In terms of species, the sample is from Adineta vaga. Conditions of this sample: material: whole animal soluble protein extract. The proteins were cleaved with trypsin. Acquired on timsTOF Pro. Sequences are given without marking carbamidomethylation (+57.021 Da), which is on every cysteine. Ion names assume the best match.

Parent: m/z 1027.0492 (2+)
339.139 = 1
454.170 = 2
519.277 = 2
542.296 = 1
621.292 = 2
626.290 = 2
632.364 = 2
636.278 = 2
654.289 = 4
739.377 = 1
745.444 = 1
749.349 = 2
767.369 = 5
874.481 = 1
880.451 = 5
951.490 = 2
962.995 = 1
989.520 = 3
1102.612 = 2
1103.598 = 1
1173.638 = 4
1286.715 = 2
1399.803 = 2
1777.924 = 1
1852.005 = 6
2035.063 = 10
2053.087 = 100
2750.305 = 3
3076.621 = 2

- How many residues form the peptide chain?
  A total of 18 residues.

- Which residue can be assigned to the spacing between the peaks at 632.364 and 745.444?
  Delta = 113.080; match: leucine or isoleucine (L/I) (residue mass 113.084).

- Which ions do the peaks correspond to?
  339.139 = b3; 454.170 = b4; 519.277 = y4; 626.290 = a6; 632.364 = y5; 636.278 = b6-H2O; 654.289 = b6; 739.377 = a7; 745.444 = y6; 749.349 = b7-H2O; 767.369 = b7; 874.481 = y7; 880.451 = b8; 951.490 = b9; 989.520 = y8; 1102.612 = y9; 1173.638 = y10; 1286.715 = y11; 1399.803 = y12; 1777.924 = b16; 1852.005 = y16; 2053.087 = precursor

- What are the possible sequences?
  NSHDSLLLALDEILKDEK
Probability: 99%
Also possible: none in contention

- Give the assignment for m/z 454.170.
  Assignment for m/z 454.170: b4, i.e. the first 4 residues (NSHD), charge 1+.

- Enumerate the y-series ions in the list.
  y4, y5, y6, y7, y8, y9, y10, y11, y12 and y16.